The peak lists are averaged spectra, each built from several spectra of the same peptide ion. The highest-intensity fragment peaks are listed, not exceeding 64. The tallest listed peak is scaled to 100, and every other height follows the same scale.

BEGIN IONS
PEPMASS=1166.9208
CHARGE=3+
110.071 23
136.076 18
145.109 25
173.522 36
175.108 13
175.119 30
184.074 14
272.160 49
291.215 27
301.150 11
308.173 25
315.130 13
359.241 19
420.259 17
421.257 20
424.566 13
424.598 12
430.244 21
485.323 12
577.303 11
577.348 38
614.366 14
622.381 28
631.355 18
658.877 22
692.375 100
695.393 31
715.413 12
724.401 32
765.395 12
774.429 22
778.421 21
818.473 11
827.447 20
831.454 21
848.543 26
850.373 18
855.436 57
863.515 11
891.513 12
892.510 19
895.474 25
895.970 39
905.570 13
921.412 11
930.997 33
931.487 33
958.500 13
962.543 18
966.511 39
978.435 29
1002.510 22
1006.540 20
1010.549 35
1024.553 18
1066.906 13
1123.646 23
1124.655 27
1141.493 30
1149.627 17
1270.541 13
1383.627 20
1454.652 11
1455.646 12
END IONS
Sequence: (+144.10)-VLGAHILGPGAGEMVNEAALALEYGASC(+57.02)EDIAR [very high, 99%]
Theoretical neutral mass: 3497.7405 Da | Intensity explained: 40% | Order not shown by the fragments: V1-A4, P9-E13, V15-E17, S27-D30, I31-A32
Annotated peaks: {"110.071": "imm. H", "136.076": "imm. Y", "145.109": "whole tag", "175.119": "y(1)", "315.130": "internal NEA", "359.241": "y(3)", "421.257": "internal HILG", "485.323": "b(4)", "622.381": "b(5)", "658.877": "b(13)^2", "724.401": "b(14)^2", "848.543": "b(7)", "850.373": "y(7)", "895.474": "b(17)^2", "895.970": "b(17)^2 isotope", "905.570": "b(8)", "921.412": "y(8)", "930.997": "b(18)^2", "931.487": "b(18)^2 isotope", "966.511": "b(19)^2", "978.435": "y(9)", "1141.493": "y(10)", "1270.541": "y(11)", "1383.627": "y(12)", "1454.652": "y(13)", "1455.646": "y(13) isotope"}

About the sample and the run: Taxon: Plasmodium falciparum. Peptide fragmentation: HCD.